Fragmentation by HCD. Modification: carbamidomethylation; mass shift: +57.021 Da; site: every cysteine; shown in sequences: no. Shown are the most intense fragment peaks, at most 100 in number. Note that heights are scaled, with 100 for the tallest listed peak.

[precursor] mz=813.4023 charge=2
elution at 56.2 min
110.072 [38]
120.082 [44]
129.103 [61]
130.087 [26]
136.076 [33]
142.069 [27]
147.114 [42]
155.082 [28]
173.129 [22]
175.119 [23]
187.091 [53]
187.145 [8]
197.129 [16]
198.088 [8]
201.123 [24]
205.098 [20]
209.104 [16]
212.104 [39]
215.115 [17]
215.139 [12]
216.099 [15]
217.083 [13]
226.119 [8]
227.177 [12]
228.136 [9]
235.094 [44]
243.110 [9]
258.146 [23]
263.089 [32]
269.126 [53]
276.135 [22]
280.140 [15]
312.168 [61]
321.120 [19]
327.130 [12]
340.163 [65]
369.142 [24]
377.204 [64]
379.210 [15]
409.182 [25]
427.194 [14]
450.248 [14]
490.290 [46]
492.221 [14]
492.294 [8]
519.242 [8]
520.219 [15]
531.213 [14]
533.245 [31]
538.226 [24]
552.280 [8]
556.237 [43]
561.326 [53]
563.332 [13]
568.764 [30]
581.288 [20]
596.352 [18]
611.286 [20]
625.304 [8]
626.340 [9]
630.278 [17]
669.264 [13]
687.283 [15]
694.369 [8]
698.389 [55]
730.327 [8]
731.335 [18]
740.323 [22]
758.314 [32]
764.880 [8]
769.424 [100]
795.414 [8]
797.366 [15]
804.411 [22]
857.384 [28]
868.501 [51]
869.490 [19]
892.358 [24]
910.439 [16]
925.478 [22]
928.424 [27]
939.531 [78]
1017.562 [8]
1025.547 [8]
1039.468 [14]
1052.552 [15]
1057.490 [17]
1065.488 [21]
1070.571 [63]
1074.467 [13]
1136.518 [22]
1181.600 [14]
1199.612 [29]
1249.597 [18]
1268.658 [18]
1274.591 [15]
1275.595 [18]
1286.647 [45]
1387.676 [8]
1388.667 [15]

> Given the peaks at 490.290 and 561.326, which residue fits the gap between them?
Gap of 71.036 observed, consistent with residue mass 71.037 for alanine (A).

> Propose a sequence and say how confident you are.
PGGGASEMAVAHALTEK
Certainty: 0.99

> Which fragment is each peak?
110.07: immonium H
129.10: y1-H2O
130.09: y1-NH3
147.11: y1
155.08: b2
187.15: int LT-CO
197.13: int LT-H2O
198.09: int GAS-H2O
209.10: int AH
212.10: b3
215.14: int LT
216.10: int GAS
217.08: int SE
243.11: int GGGA
258.15: y2-H2O
269.13: b4
280.14: int AHA
312.17: a5
340.16: b5
377.20: y3
379.21: int AVAH
409.18: b6-H2O
427.19: b6
490.29: y4
533.25: b12++
538.23: b7-H2O
556.24: b7
561.33: y5
568.76: b13++
625.30: b14++
669.26: b8-H2O
687.28: b8
698.39: y6
730.33: a9
758.31: b9
764.88: y16++
769.42: y7
857.38: b10
868.50: y8
928.42: b11
939.53: y9
1052.55: y10-H2O
1065.49: b12
1070.57: y10
1136.52: b13
1181.60: y11-H2O
1199.61: y11
1249.60: b14
1286.65: y12